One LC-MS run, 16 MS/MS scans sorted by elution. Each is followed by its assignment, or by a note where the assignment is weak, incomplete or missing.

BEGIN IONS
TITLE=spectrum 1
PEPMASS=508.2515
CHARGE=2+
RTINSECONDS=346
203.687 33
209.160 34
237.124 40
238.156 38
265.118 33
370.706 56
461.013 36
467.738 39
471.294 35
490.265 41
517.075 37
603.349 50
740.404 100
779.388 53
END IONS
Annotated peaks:
490.265 → y4+
603.349 → y5+
740.404 → y6+
370.706 → y6++
237.124 → y4-NH3++
Candidate peptides:
* M[+15.9949]QHLTVDR [90%]
Modified residues: oxidation on M1; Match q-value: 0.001; Species: Eubacterium maltosivorans; Residues the ladder does not order: M1-Q2, T5-R8

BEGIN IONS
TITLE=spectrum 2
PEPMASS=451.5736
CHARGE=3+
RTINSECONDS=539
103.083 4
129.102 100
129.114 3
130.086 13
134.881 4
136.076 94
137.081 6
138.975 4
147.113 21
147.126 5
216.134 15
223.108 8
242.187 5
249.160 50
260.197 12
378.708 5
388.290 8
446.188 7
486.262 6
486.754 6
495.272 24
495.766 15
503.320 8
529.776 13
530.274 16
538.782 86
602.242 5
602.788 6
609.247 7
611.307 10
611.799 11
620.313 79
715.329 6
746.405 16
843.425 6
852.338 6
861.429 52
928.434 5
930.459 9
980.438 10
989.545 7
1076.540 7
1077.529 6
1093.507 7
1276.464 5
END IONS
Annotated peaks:
147.113 → y1+
260.197 → y2+
388.290 → y3+
503.320 → y4+
746.405 → y6+
861.429 → y7+
989.545 → y8+
495.272 → y8++
1076.540 → y9+
538.782 → y9++
620.313 → y10++
1093.507 → b9+
129.102 → y1-H2O+
130.086 → y1-NH3+
242.187 → y2-H2O+
843.425 → y7-H2O+
486.262 → y8-H2O++
486.754 → y8-NH3++
529.776 → y9-H2O++
530.274 → y9-NH3++
611.307 → y10-H2O++
611.799 → y10-NH3++
249.160 → a2+
216.134 → internal SK
446.188 → internal SKDD
136.076 → imm. Y
137.081 → imm. Y 13C
Candidate peptides:
* LYSKDDQDKLK [99%]
Modified residues: none; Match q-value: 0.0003; Species: Eubacterium maltosivorans; Residues the ladder does not order: D6-Q7

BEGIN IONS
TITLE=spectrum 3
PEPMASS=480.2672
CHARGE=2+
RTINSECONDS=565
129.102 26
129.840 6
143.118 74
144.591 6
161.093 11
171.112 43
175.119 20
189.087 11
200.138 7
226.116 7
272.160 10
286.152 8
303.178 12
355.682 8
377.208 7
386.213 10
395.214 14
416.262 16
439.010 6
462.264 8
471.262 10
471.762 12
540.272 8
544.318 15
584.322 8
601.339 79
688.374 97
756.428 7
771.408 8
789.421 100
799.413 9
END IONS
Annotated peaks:
175.119 → y1+
303.178 → y2+
416.262 → y3+
544.318 → y4+
601.339 → y5+
688.374 → y6+
789.421 → y7+
395.214 → y7++
171.112 → b2+
272.160 → b3+
286.152 → y2-NH3+
584.322 → y5-NH3+
771.408 → y7-H2O+
386.213 → y7-H2O++
143.118 → a2+
471.262 → prec-H2O++
161.093 → internal TS-CO
189.087 → internal TS
471.762 → prec-H2O++ 13C
Candidate peptides:
* GLTSGQLQR [99%]
Modified residues: none; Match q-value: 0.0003; Species: Eubacterium maltosivorans; Residues the ladder does not order: G1-L2

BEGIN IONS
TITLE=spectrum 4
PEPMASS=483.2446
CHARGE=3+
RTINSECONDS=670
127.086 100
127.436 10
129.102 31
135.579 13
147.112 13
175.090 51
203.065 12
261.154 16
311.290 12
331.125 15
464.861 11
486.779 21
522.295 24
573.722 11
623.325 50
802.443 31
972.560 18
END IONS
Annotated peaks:
147.112 → y1+
261.154 → y2+
802.443 → y7+
972.560 → y9+
486.779 → y9++
522.295 → y10++
623.325 → y12++
129.102 → y1-H2O+
175.090 → a2+
203.065 → internal SD
331.125 → internal SDAG
Candidate peptides:
* AMSDAGLGKNELNK [90%]
Modified residues: none; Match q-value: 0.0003; Species: Eubacterium maltosivorans; Residues the ladder does not order: A1-M2, S3-D4, G6-L7, G8-L12

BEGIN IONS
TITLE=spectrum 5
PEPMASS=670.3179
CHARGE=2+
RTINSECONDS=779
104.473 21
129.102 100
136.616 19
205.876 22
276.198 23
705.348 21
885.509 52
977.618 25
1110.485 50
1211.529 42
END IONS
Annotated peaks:
705.348 → y6+
1110.485 → y9+
1211.529 → y10+
Candidate peptides:
* KTFEEANVMDR [90%]
Modified residues: none; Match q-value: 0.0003; Species: Eubacterium maltosivorans; Residues the ladder does not order: F3-E5, A6-R11

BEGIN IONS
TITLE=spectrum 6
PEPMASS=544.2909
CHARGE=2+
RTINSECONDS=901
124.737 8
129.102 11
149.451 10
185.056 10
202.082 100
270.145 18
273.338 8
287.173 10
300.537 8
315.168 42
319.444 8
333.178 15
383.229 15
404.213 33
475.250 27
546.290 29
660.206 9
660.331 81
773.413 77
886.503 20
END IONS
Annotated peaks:
333.178 → y3+
404.213 → y4+
475.250 → y5+
546.290 → y6+
660.331 → y7+
773.413 → y8+
886.503 → y9+
202.082 → b2+
315.168 → b3+
129.102 → y1-H2O+
185.056 → b2-NH3+
287.173 → a3+
Candidate peptides:
* SNLLNAAAGEK [99%]
Modified residues: none; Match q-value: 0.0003; Species: Eubacterium maltosivorans; Residues the ladder does not order: S1-N2, G9-K11

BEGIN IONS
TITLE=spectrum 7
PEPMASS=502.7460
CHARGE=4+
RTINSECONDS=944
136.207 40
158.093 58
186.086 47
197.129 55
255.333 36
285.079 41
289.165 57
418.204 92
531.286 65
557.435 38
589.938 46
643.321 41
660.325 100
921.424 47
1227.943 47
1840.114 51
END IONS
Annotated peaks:
289.165 → y2+
418.204 → y3+
531.286 → y4+
660.325 → y5+
186.086 → b2+
921.424 → b8+
158.093 → a2+
Candidate peptides:
* NAIDKSEYPQTTELENR [90%]
Modified residues: none; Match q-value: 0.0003; Species: Eubacterium maltosivorans; Residues the ladder does not order: N1-A2, I3-Y8, P9-T12, N16-R17

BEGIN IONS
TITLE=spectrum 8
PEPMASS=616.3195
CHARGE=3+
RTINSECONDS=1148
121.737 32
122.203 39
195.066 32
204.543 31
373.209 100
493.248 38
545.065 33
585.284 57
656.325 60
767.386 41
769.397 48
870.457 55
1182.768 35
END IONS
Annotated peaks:
373.209 → y3+
585.284 → y5+
656.325 → y6+
769.397 → y7+
870.457 → y8+
767.386 → y14++
Candidate peptides:
* EALYGKSEVTLAPDPEK [90%]
Modified residues: none; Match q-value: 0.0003; Species: Eubacterium maltosivorans; Residues the ladder does not order: E1-L3, Y4-V9, P13-D14, P15-K17

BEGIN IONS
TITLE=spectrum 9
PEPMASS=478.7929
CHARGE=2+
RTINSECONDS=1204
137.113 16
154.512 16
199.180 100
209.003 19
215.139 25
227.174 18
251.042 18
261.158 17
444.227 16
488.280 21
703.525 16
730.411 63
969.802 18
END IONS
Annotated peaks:
261.158 → y2+
488.280 → y4+
730.411 → y6+
227.174 → b2+
199.180 → a2+
Candidate peptides:
* LIELINNK [90%]
Modified residues: none; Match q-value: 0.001; Species: Eubacterium maltosivorans; Residues the ladder does not order: E3-L4, I5-N6, N7-K8

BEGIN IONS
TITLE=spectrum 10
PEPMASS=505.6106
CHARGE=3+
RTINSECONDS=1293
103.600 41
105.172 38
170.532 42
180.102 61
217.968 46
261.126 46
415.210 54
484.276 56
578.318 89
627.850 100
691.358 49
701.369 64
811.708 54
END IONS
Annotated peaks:
691.358 → y5+
578.318 → y9++
627.850 → y10++
701.369 → y11++
261.126 → b2+
484.276 → prec-CH4SO+++
Candidate peptides:
* IM[+15.9949]VTLLHEMQKR [90%]
Modified residues: oxidation on M2; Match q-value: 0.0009; Species: Eubacterium maltosivorans; Residues the ladder does not order: T4-H7, E8-R12

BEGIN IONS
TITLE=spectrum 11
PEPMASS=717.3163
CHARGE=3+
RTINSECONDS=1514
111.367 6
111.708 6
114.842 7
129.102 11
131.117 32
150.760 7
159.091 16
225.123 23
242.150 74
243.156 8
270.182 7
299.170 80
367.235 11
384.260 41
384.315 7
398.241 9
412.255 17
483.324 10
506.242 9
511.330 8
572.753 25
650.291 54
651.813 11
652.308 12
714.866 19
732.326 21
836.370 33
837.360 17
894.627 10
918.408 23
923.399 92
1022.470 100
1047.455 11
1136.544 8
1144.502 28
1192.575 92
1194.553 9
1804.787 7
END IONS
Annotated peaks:
732.326 → y6+
918.408 → y7+
1047.455 → y8+
1144.502 → y9+
572.753 → y9++
159.091 → imm. W
Candidate peptides:
* EAVFTEEEAPEWGNQEER [60%]
Likely co-fragmented peptide: LQGIVSWGSGCAQK (2+), giving b2+ 242.150, b3+ 299.170, b4+ 412.255, y5+ 506.242, y7+ 650.291, y8+ 836.370, y9+ 923.399, y10+ 1022.470, y12+ 1192.575

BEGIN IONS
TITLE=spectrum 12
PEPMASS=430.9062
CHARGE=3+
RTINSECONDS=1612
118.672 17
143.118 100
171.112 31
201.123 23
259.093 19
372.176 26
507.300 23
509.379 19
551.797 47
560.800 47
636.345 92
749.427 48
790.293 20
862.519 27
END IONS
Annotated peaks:
507.300 → y4+
636.345 → y5+
749.427 → y6+
862.519 → y7+
560.800 → y9++
171.112 → b2+
551.797 → y9-H2O++
143.118 → a2+
259.093 → internal EE
372.176 → internal EEI
Candidate peptides:
* AVEEIIEKFGR [99%]
Modified residues: none; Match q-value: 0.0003; Species: Eubacterium maltosivorans; Residues the ladder does not order: A1-V2, K8-R11

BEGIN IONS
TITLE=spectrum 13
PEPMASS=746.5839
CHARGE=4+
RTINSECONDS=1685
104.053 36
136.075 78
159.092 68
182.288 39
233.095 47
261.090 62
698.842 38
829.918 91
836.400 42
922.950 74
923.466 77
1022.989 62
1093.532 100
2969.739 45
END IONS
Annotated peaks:
698.842 → y12++
922.950 → y15++
1022.989 → y17++
261.090 → b2+
233.095 → a2+
104.053 → imm. M
136.075 → imm. Y
159.092 → imm. W
Candidate peptides:
* MEYENSGQAEWYVAHTYSGYENKVK [60%]

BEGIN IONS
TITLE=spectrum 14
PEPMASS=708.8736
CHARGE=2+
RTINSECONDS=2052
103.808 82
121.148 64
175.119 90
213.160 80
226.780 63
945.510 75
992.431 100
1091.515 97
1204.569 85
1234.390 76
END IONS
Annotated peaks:
175.119 → y1+
992.431 → y8+
1091.515 → y9+
1204.569 → y10+
213.160 → b2+
Candidate peptides:
* LVLVDEVVEMDR [90%]
Modified residues: none; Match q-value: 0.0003; Species: Eubacterium maltosivorans; Residues the ladder does not order: L1-V2, D5-D11

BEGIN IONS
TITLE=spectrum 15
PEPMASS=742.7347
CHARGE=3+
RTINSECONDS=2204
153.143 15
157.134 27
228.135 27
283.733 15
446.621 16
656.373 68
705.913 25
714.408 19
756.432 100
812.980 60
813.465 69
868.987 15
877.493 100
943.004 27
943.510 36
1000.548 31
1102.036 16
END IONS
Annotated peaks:
656.373 → y12++
705.913 → y13++
756.432 → y14++
812.980 → y15++
877.493 → y16++
943.004 → y17++
228.135 → b2+
868.987 → y16-NH3++
943.510 → y17++ 13C
Candidate peptides:
* INNMEITVPEGITVLEAARR [90%]
Modified residues: none; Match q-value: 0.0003; Species: Eubacterium maltosivorans; Residues the ladder does not order: I1-N2, P9-R20

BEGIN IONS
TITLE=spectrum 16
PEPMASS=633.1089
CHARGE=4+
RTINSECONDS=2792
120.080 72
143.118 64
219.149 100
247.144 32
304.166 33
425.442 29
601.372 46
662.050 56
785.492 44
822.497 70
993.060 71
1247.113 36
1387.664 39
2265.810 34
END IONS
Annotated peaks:
601.372 → y5+
785.492 → y7+
822.497 → y15++
662.050 → y18+++
247.144 → b2+
304.166 → b3+
219.149 → a2+
120.080 → imm. F
Candidate peptides:
* VFGIEPNEPVVHEVVVALLANKR [90%]
Modified residues: none; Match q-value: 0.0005; Species: Eubacterium maltosivorans; Residues the ladder does not order: V1-F2, I4-E5, P6-E8, P9-V16, A17-L18, L19-R23

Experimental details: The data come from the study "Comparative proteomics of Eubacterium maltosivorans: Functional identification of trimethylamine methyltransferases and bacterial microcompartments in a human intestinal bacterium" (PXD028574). Sample source (organism): Eubacterium maltosivorans. Experimental condition: material: cells; medium: basal medium with 2.5 g/L peptone and 2.5 g/L yeast extract; treatment: carnitine; dose: 20 mM; time: late exponential phase. The digesting enzyme was trypsin. For these measurements the instrument was Orbitrap Exploris 480 and fragmentation was done by HCD.